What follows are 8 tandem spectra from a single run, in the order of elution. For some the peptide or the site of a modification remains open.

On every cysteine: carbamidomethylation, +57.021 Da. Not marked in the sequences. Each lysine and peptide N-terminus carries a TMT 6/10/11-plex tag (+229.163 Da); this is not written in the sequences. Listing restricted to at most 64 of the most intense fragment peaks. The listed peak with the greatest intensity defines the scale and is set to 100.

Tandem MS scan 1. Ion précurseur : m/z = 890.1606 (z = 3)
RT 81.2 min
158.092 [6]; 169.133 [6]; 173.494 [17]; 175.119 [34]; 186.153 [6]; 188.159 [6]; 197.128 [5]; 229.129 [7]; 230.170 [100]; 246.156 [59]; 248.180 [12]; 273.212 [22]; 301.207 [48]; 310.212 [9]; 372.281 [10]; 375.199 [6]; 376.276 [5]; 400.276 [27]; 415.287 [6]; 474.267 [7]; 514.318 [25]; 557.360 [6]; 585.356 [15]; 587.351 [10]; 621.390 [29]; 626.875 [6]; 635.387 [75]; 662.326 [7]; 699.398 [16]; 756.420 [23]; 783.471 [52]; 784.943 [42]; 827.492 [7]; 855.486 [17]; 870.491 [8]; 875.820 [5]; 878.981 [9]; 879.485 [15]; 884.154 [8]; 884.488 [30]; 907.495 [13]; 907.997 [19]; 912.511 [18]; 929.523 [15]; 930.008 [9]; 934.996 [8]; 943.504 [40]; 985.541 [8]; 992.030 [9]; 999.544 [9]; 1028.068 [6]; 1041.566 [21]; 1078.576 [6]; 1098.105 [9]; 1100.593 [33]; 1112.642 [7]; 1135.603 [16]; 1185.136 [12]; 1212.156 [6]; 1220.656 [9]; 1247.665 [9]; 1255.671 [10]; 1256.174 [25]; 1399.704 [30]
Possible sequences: {"AVNANGVGKPSDTSEPVLVEAR": "confident"}
Mods: only the fixed ones | Molecular formula: C109[13C]8H196N30[15N]2O38 | Neutral mass: 2667.460 Da | Residues the ladder does not order: P10-D12
Fragment matches: 158.09 y(1)-NH3+, 169.13 internal-PV-CO, 175.12 y(1)+, 197.13 internal-PV, 229.13 y(2)-NH3+, 230.17 cleaved tag, 246.16 y(2)+, 273.21 a(1)+, 301.21 b(1)+, 310.21 internal-PVL, 372.28 a(2)+, 375.20 y(3)+, 400.28 b(2)+, 415.29 internal-GK, 474.27 y(4)+, 514.32 b(3)+, 557.36 a(4)+, 585.36 b(4)+, 587.35 y(5)+, 626.88 b(9)-NH3++, 635.39 b(9)++, 699.40 b(5)+, 756.42 b(6)+, 783.47 y(7)+, 784.94 b(12)++, 827.49 a(7)+, 855.49 b(7)+, 878.98 b(14)++, 879.49 b(14)++ iso1, 884.15 p-H2O+++, 884.49 p-NH3+++, 907.50 y(15)++, 908.00 y(15)++ iso1, 912.51 b(8)+, 935.00 b(15)-NH3++, 943.50 b(15)++, 985.54 y(17)++, 992.03 b(16)++, 999.54 y(9)+, 1041.57 b(17)++, 1098.11 b(18)++, 1100.59 y(10)+, 1212.16 b(20)++, 1399.70 y(13)+

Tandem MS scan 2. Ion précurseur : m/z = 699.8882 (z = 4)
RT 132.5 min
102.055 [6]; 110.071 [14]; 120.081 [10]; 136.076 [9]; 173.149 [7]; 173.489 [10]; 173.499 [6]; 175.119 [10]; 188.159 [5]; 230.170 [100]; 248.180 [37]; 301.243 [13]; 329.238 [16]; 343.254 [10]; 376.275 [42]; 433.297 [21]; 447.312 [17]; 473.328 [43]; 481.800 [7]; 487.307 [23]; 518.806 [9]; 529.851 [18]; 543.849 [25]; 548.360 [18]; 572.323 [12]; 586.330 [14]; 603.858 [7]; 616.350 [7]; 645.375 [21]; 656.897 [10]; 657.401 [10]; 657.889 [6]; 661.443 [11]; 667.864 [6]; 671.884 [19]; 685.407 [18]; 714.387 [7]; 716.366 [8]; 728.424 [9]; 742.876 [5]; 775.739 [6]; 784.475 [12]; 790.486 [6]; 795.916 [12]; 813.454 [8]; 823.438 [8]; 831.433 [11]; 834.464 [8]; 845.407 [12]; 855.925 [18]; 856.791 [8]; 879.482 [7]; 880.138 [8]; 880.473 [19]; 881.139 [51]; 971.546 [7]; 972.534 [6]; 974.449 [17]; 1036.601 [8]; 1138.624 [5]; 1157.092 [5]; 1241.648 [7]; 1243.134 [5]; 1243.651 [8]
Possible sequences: {"LNVEVDAAPPVDLNKILDDMR picked at isotope +1": "unlikely", "AAEALRFVSGLALPGQHWGTEK": "unlikely"}
More than one peptide fits the precursor and some of the fragments.
Neutral mass: 2795.524 Da (M+1 peak)
Fragment matches, assuming the first: 102.06 imm(E), 175.12 y(1)+, 230.17 cleaved tag, 343.25 b(1)+, 685.41 b(4)+, 784.48 b(5)+, 1138.62 b(9)+

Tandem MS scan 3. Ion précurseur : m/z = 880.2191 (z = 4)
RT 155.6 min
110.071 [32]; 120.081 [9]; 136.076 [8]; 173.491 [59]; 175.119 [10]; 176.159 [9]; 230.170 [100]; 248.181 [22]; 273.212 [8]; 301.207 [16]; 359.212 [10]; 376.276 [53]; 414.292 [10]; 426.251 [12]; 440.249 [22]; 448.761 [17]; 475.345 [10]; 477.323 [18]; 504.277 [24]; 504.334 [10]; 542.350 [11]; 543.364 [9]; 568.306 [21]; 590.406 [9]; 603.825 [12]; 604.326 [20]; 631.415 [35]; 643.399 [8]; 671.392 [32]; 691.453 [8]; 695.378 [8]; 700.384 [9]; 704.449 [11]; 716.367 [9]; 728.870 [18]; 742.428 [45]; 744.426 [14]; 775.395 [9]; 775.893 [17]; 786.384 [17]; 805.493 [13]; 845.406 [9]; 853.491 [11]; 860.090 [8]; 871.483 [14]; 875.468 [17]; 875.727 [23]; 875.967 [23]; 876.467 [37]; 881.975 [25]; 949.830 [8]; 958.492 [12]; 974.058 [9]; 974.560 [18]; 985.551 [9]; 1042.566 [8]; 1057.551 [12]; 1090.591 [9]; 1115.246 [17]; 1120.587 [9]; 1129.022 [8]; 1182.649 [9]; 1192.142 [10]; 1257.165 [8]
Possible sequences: {"ALQEAHQQALDDLQAEEDKVNTLTK and a sodium ion in place of a proton (+21.982 Da), position not fixed by the fragments": "probable"}
Neutral mass: 3516.847 Da
Fragment matches: 110.07 imm(H), 230.17 cleaved tag, 273.21 a(1)+, 301.21 b(1)+, 376.28 y(1)+, 414.29 b(2)+, 440.25 b(6)++, 477.32 y(2)+, 504.28 b(7)++, 542.35 b(3)+, 568.31 b(8)++, 590.41 y(3)+, 603.83 b(9)++, 631.42 y(7)++, 643.40 a(4)+, 671.39 b(4)+, 691.45 y(4)+, 728.87 b(11)++, 742.43 b(5)+, 786.38 b(12)++, 805.49 y(5)+, 853.49 y(11)++, 875.73 p-H2O++++, 875.97 p-NH3++++, 949.83 y(21)+++, 974.06 y(13)++, 974.56 y(13)++ iso1, 1129.02 b(18)++, 1192.14 y(17)++

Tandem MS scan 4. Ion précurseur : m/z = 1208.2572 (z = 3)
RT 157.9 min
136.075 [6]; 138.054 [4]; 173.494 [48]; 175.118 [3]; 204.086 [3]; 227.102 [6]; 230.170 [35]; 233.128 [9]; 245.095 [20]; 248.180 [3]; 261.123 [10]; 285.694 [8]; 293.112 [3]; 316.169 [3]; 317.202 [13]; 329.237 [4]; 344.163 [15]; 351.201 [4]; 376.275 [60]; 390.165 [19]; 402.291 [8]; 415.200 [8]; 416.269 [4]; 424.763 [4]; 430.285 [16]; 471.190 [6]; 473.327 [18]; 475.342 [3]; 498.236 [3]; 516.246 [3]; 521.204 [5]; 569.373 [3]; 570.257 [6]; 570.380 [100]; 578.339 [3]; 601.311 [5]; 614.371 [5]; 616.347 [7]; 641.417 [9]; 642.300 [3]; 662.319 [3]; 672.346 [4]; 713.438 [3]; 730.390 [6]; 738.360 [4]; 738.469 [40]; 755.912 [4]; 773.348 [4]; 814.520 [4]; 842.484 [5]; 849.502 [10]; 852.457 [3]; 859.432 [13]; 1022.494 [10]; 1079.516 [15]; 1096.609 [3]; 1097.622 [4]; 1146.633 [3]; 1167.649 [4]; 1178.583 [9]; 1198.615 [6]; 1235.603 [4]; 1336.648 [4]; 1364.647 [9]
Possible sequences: {"VSAENEYGVGEPYEMPEPM[Oxidation]VATEQPAPPK picked at isotope +2": "likely", "VSAENEYGVGEPYEM[Oxidation]PEPMVATEQPAPPK picked at isotope +2": "unlikely", "VSAENEYGVGEPYEMPEP[Oxidation]MVATEQPAPPK picked at isotope +2": "unlikely"}
The doubt is over which residue is modified.
Neutral mass: 3621.750 Da (M+2 peak)
Fragment matches, assuming the first: 136.08 imm(Y), 227.10 internal-EP, 230.17 cleaved tag, 233.13 internal-PY-CO, 245.10 internal-PM[Oxidation], 261.12 internal-PY, 285.69 y(3)++, 293.11 internal-EY, 329.24 b(1)+, 344.16 internal-PM[Oxidation]V, 376.28 y(1)+, 390.17 internal-EPY, 415.20 internal-PM[Oxidation]VA, 416.27 b(2)+, 471.19 internal-PEPM[Oxidation], 473.33 y(2)+, 516.25 internal-PM[Oxidation]VAT, 521.20 internal-PYEM, 570.26 internal-PEPM[Oxidation]V, 570.38 y(3)+, 616.35 b(4)+, 641.42 y(4)+, 730.39 b(5)+, 738.47 y(5)+, 755.91 y(12)++, 849.50 y(6)-NH3+, 859.43 b(6)+, 1022.49 b(7)+, 1079.52 b(8)+, 1096.61 y(8)+, 1167.65 y(9)+, 1178.58 b(9)+, 1235.60 b(10)+, 1336.65 a(11)+, 1364.65 b(11)+

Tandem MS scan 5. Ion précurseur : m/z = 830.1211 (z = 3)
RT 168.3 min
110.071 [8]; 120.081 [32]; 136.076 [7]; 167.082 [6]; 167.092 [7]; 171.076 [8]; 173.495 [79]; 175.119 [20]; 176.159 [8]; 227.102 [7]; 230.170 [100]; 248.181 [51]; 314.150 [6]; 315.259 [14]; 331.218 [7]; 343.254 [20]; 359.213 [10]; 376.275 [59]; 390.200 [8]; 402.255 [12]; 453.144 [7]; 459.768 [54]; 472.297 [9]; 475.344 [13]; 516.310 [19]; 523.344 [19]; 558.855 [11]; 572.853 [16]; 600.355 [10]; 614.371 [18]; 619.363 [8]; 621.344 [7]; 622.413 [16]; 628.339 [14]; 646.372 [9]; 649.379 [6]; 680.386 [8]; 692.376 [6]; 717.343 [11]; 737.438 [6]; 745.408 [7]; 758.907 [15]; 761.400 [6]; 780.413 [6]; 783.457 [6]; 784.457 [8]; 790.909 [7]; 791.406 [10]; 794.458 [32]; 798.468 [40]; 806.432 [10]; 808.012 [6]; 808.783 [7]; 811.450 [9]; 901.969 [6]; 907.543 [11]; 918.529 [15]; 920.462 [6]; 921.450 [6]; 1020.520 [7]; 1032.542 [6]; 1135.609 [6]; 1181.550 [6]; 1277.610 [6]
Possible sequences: {"TKDDIIM[Oxidation]CEIGDVFK picked at isotope +1": "confident"}
Mods: oxidation on M7 | Molecular formula: C101[13C]12H186N21[15N]3O33S2 | Neutral mass: 2487.341 Da (M+1 peak) | Residues the ladder does not order: K2-D3, C8-E9
Fragment matches: 120.08 imm(F), 230.17 cleaved tag, 331.22 b(1)+, 376.28 y(1)+, 402.26 b(3)++, 459.77 b(4)++, 516.31 b(5)++, 523.34 y(2)+, 572.85 b(6)++, 622.41 y(3)+, 646.37 b(7)++, 737.44 y(4)+, 790.91 b(9)++, 791.41 b(9)++ iso1, 794.46 y(5)+, 907.54 y(6)+, 918.53 b(4)+

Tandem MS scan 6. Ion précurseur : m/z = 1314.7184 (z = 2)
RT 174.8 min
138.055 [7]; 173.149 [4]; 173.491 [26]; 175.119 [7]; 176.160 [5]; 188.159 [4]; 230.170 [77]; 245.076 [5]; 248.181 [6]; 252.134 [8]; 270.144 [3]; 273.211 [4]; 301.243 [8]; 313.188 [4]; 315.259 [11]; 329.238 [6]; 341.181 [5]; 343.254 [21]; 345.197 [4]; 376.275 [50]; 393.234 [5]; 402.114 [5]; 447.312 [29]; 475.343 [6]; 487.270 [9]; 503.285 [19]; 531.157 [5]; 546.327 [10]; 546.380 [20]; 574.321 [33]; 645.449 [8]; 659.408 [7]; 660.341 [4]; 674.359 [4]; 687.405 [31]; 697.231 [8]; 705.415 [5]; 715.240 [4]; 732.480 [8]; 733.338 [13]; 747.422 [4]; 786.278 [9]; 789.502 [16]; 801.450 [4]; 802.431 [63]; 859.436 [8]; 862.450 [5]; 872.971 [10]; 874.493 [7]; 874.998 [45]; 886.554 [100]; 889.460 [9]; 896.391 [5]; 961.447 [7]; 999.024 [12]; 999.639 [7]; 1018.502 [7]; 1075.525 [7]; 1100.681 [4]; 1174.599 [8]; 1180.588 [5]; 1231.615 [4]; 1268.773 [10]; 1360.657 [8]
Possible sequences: {"ICAIN[Deamidated]SEGVGEPATIPGSVVAK": "confident"}
Mods: deamidation on N5 | Molecular formula: C109[13C]8H196N26[15N]2O37S | Neutral mass: 2627.422 Da | Residues the ladder does not order: P12-A13
Fragment matches: 230.17 cleaved tag, 252.13 internal-PAT-H2O, 270.14 internal-PAT, 315.26 a(1)+, 341.18 internal-PGSV, 343.25 b(1)+, 376.28 y(1)+, 447.31 y(2)+, 503.29 b(2)+, 546.33 a(3)+, 546.38 y(3)+, 574.32 b(3)+, 645.45 y(4)+, 659.41 a(4)+, 687.41 b(4)+, 732.48 y(5)+, 789.50 y(6)+, 802.43 b(5)+, 886.55 y(7)+, 889.46 b(6)+, 999.64 y(8)+, 1018.50 b(7)+, 1075.53 b(8)+, 1100.68 y(9)+, 1174.60 b(9)+, 1231.62 b(10)+, 1268.77 y(11)+, 1360.66 b(11)+

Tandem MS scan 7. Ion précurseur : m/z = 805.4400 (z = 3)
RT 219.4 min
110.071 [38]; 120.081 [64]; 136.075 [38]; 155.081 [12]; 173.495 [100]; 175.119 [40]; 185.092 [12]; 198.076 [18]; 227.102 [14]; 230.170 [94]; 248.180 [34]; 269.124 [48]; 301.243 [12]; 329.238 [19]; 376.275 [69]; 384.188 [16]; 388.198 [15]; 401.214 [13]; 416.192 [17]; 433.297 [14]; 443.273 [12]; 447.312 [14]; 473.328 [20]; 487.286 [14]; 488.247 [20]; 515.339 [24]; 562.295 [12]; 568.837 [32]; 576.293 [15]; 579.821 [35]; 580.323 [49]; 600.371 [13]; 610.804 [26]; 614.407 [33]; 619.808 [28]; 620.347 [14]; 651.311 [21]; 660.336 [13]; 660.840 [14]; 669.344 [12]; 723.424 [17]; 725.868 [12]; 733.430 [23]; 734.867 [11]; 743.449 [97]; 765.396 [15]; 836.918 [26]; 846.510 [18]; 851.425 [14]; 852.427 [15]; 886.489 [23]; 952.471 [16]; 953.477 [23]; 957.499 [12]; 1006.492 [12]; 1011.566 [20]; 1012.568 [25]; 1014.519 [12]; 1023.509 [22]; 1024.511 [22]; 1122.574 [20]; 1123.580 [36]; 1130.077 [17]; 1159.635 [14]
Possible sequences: {"WAIQNN[Deamidated]GHSVMVLLEDK picked at isotope +1": "possible"}
Neutral mass: 2413.298 Da (M+1 peak)
Fragment matches: 110.07 imm(H), 230.17 cleaved tag, 376.28 y(1)+, 487.29 b(2)+, 576.29 b(8)++, 600.37 b(3)+, 610.80 b(9)-H2O++, 619.81 b(9)++, 620.35 y(3)+, 660.34 b(10)-H2O++, 660.84 b(10)-H2O++ iso1, 669.34 b(10)++, 733.43 y(4)+, 734.87 b(11)++, 846.51 y(5)+, 957.50 b(6)+, 1014.52 b(7)+

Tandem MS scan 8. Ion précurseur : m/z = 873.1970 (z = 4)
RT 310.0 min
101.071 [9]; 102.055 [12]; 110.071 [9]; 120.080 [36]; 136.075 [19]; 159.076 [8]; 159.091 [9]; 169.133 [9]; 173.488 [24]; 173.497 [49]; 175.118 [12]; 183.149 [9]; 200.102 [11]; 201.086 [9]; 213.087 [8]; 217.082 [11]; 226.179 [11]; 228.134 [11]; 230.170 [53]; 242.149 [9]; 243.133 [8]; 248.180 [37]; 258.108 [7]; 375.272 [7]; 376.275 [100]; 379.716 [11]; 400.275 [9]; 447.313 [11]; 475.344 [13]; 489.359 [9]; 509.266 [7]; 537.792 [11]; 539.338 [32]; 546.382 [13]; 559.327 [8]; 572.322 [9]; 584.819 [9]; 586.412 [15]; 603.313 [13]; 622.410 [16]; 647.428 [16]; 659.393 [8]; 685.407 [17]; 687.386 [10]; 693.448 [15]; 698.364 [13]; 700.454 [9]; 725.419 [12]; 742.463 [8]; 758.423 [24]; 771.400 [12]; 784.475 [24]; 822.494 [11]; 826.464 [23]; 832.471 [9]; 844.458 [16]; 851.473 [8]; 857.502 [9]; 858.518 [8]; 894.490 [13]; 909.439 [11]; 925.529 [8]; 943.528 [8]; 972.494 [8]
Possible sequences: {"TEVQAMAGASATLSCEVAQAQTEVTWYK picked at isotope +1": "probable"}
Mods: only the fixed ones | Molecular formula: C145[13C]8H244N36[15N]2O50S2 | Neutral mass: 3488.759 Da (M+1 peak) | Residues the ladder does not order: T1-V3, M6-E23
Fragment matches: 101.07 imm(Q), 102.06 imm(E), 136.08 imm(Y), 159.09 imm(W), 200.10 internal-AGA, 230.17 cleaved tag, 376.28 y(1)+, 539.34 y(2)+, 559.33 b(3)+, 659.39 a(4)+, 687.39 b(4)+, 725.42 y(3)+, 758.42 b(5)+, 826.46 y(4)+, 925.53 y(5)+

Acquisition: Sample origin: Sus scrofa domesticus. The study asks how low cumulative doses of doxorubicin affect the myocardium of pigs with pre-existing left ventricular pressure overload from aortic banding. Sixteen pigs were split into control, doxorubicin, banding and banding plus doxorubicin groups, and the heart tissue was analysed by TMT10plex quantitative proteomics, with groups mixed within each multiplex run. Myocardial proteins were digested with trypsin on 30K filters and labelled with TMT10plex. Peptides were separated on a 50 cm C18 nano-column with a 300 min gradient and analysed on an Orbitrap Fusion by DDA with HCD fragmentation. Recorded for this sample: strain: Large White; material: myocardial tissue. The peptides come from proteins digested with trypsin. How were the spectra acquired? On Orbitrap Fusion, using HCD.